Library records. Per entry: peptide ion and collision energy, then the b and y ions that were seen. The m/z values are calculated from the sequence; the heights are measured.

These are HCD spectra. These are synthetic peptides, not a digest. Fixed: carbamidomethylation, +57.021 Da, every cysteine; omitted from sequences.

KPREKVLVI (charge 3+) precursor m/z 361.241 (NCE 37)
132.10 100 y1
231.17 8 y2
256.15 6 b4++
320.20 5 b5++
369.73 15 b6++
382.26 5 b3
426.28 6 b7++
511.30 58 b4
639.39 26 b5
738.46 23 b6
851.55 5 b7

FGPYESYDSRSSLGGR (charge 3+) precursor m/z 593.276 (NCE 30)
175.12 4 y1
205.10 11 b2
289.16 1 y3
302.15 3 b3
410.23 76 y8++
465.21 1 b4
467.74 5 y9++
549.27 14 y10++
576.31 3 y6
592.79 72 y11++
657.31 100 y12++
738.84 97 y13++
787.37 52 y14++
815.88 56 y15++
819.44 1 y8

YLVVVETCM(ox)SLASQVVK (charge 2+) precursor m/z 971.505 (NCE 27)
147.11 10 y1
246.18 11 y2
277.15 100 b2
345.25 20 y3
376.22 92 b3
475.29 53 b4
560.34 11 y5
574.36 16 b5
631.38 21 y6
831.49 21 y8
1138.56 10 y10
1239.61 22 y11
1368.65 25 y12
1467.72 10 y13
1469.70 32 b13

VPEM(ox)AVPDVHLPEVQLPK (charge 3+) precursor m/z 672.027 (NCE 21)
147.11 1 y1
197.13 3 b2
244.17 9 y2
326.17 2 b3
405.74 1 y7++
462.28 1 y8++
473.21 1 b4
485.31 1 y4
530.81 7 y9++
544.24 4 b5
546.26 53 b10++
580.35 100 y10++
584.38 1 y5
602.81 78 b11++
643.31 9 b6
686.39 11 y12++
715.85 1 b13++
735.92 4 y13++
765.39 1 b14++
771.44 3 y14++
810.47 64 y7
829.42 4 b15++
844.96 4 y15++
855.39 42 b8
885.96 8 b16++
909.48 6 y16++
923.56 11 y8
954.46 6 b9
958.00 1 y17++
1091.52 1 b10

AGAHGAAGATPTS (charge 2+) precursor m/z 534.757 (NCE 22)
304.15 96 y3
383.19 6 b10++
405.20 6 y4
431.71 7 b11++
482.24 28 b12++
536.26 5 b7
664.32 11 b9
765.36 100 b10

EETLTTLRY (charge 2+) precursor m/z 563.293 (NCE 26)
182.08 5 y1
259.09 15 b2
327.18 1 y5++
338.18 8 y2
360.14 8 b3
383.73 1 y6++
434.25 2 y7++
451.27 11 y3
472.76 1 b8++
473.22 1 b4
552.31 42 y4
574.27 1 b5
653.36 100 y5
766.45 24 y6
867.49 45 y7
944.50 2 b8
996.54 1 y8

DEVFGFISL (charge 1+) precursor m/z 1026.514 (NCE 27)
219.13 6 y2
245.08 20 b2
332.22 7 y3
344.15 51 b3
479.29 5 y4
491.21 15 b4
548.24 52 b5
683.38 14 y6
695.30 100 b6
782.44 17 y7
808.39 26 b7

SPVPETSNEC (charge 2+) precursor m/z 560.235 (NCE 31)
179.05 100 y1
185.09 25 b2
284.16 26 b3
308.09 7 y2
381.21 2 b4
422.13 3 y3
510.26 12 b5
610.21 2 y5
611.30 8 b6
698.34 4 b7
812.38 8 b8
836.31 9 y7
941.42 11 b9

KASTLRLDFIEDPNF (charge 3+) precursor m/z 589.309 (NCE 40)
166.09 100 y1
200.14 22 b2
280.13 13 y2
287.17 3 b3
377.18 13 y3
385.75 3 b7++
443.26 79 b8++
516.80 61 b9++
573.34 28 b10++
637.86 19 b11++
657.40 8 b6
695.37 29 b12++
770.49 4 b7
885.52 55 b8
1032.58 51 b9
1145.67 10 b10
1274.71 8 b11
1389.74 12 b12

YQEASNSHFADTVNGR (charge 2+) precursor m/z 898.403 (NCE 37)
175.12 15 y1
232.14 10 y2
292.13 53 b2
346.18 15 y3
421.17 24 b3
445.25 9 y4
508.75 11 y9++
546.30 100 y5
652.80 9 y12++
661.33 31 y6
732.36 60 y7
879.43 82 y8
917.37 7 b8
1016.49 38 y9
1103.52 38 y10
1135.48 6 b10
1217.57 18 y11
1304.60 37 y12
1375.63 17 y13
1504.68 24 y14

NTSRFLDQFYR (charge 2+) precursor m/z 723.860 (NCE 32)
175.12 46 y1
216.10 11 b2
338.18 6 y2
417.71 2 b7++
459.23 9 b4
481.74 2 b8++
485.25 6 y3
572.80 3 y8++
606.30 3 b5
613.31 100 y4
616.31 5 y9++
666.84 3 y10++
719.38 6 b6
728.34 17 y5
834.41 90 b7
841.42 9 y6
962.47 17 b8
988.49 21 y7
1109.54 13 b9
1272.60 12 b10